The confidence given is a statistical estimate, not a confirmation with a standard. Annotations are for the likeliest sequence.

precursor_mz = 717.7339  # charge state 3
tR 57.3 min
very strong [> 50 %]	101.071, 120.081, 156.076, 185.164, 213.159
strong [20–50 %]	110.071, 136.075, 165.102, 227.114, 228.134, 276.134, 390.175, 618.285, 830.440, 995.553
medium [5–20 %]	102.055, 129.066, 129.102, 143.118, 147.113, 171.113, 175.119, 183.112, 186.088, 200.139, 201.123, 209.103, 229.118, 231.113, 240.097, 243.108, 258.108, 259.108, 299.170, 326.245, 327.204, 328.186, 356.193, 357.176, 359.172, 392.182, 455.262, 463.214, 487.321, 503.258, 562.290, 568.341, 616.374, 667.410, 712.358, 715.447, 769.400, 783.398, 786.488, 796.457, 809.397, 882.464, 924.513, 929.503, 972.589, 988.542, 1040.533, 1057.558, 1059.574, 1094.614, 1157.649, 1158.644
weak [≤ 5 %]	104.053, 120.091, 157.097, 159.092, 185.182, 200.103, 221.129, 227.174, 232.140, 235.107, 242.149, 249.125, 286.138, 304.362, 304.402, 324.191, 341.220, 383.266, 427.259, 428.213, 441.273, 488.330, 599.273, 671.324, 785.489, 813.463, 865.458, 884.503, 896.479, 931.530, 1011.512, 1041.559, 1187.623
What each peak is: 156.076 y1 | 213.159 b2 | 185.164 a2 | 101.071 imm. Q | 227.114 y2 | 136.075 imm. Y | 995.553 b10 | 390.175 y3 | 228.134 QV internal | 110.071 imm. H | 618.285 y5 | 830.440 y7 | 503.258 y4 | 924.513 b9 | 328.186 LVD internal | 102.055 imm. E | 171.113 IG internal | 929.503 y8 | 200.139 QV-CO internal | 143.118 IG-CO internal | 796.457 b8 | 1040.533 y9-NH3 | 568.341 b6 | 1057.558 y9 | 229.118 VE internal | 243.108 GGQ internal | 356.193 IGGQ internal | 392.182 DIY internal | 667.410 b7 | 201.123 VE-CO internal | 258.108 EQ internal | 186.088 GQ internal | 1094.614 b11 | 209.103 y2-H2O | 326.245 b3 | 357.176 QVE internal | 299.170 QAV internal | 327.204 VQV internal | 240.097 EQ-H2O internal | 200.103 QA internal | 383.266 b4 | 235.107 YA internal | 428.213 VEQA internal | 227.174 LI internal | 341.220 QVL internal
Sequence: VLIGGQVEQAVQVLVDIYAH - 0.99
Calculated mass: 2150.1736 Da; Explained intensity: 63%; Observed mass: 2150.180 Da; Termini: one end was not made by the enzyme; Stretches of unproven order: V1-L2, G5-Q6, L14-V15

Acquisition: The sample was taken from Prorocentrum donghaiense. The digest was prepared with trypsin. Recorded with HCD fragmentation (instrument: Q Exactive HF).